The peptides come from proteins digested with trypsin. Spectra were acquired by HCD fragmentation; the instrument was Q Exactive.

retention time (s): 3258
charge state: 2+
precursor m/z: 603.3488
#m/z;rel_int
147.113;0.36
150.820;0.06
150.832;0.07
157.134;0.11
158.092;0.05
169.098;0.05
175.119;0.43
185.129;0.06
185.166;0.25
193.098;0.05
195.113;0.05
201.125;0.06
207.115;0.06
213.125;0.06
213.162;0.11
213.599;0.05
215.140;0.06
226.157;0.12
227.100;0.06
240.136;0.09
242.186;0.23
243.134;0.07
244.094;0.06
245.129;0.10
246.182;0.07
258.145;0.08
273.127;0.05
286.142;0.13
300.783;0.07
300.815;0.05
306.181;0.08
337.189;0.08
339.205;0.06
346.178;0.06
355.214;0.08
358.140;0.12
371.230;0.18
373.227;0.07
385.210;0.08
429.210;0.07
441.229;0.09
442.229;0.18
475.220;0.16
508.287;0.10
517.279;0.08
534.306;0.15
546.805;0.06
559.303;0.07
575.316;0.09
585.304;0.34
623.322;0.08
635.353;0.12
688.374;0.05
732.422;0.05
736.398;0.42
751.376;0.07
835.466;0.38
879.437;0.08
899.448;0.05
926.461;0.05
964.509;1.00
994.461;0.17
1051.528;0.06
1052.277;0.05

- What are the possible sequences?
  IKEVTTPYVR - very high

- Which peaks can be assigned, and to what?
  y1+ +R = 175.12, y4+ +PYV = 534.31, y5+ +T = 635.35, y6+ +T = 736.40, y7+ +V = 835.47, y8+ +E = 964.51, y9++ +K = 546.81, b2+ +IK = 242.19, b3+ +E = 371.23, y1-NH3+ = 158.09, y4-NH3+ = 517.28

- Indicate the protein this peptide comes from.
  Serine protease inhibitor 2.1 (P09005), residues 42 to 51 (shared; other genes: 1).

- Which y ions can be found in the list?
  y1, y4, y5, y6, y7, y8 and y9.

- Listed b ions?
  b2 and b3.